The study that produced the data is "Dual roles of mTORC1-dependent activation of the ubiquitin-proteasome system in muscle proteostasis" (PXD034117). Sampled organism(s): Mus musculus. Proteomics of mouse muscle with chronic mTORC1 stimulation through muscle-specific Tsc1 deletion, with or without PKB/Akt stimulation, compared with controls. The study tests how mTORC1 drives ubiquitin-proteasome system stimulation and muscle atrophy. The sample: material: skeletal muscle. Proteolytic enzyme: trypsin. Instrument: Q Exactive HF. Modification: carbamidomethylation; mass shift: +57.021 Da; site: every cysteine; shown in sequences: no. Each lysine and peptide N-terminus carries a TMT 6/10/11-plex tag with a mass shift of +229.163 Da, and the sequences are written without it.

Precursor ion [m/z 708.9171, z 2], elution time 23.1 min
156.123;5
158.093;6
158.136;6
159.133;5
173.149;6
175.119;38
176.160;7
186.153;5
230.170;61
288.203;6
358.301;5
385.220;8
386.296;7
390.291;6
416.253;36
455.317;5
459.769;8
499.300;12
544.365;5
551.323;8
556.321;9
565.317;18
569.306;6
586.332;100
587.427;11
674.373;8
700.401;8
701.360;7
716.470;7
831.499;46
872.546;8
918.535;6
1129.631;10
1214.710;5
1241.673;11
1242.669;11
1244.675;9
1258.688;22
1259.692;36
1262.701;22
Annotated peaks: y_5 (586.332), intact tag (230.170), b_3 (831.499), y_1 (175.119), b_6^2 (565.317), y_4 (499.300), b_1 (587.427), b_6 (1129.631), b_4^2 (459.769), precursor-NH3^2 (700.401), y_3-NH3 (385.220), y_6 (701.360), b_2 (716.470), y_1-NH3 (158.093), y_2 (288.203), b_4 (918.535), y_5-NH3 (569.306)
Best hit: KEDSPNLR
Posterior probability: 99%
PTMs: only the fixed ones; Elemental formula: C55[13C]8H107N15[15N]2O19; Precursor error: +4.1 ppm; Intensity explained: 59%; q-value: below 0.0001; Protein: Glutathione S-transferase omega-1 (Gsto1, O09131); Residues: 136-143; Residues whose order the peaks leave open: P5-N6